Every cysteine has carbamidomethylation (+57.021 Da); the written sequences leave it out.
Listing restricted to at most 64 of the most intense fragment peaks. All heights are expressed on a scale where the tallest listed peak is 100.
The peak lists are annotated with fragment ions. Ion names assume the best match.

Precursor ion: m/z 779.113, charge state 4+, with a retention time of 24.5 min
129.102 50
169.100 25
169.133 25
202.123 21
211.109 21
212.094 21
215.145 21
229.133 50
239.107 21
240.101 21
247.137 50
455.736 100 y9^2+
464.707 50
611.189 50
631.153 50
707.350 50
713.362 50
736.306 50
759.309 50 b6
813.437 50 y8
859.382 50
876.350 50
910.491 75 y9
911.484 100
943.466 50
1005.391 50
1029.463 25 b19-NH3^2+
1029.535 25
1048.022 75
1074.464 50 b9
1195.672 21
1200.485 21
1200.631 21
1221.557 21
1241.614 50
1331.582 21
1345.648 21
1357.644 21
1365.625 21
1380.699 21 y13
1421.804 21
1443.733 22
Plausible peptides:
1. HSNEYQVSELGTASDDIDLEPPANADGIR - 0.60
Observed mass: 3112.423 Da

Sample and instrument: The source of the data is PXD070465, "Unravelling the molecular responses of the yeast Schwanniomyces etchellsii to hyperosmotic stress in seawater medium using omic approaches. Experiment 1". Sample details: organism: Schwanniomyces etchellsii; strain: CECT 11406; material: yeast cells. Protease: trypsin. Acquired on TripleTOF 6600+.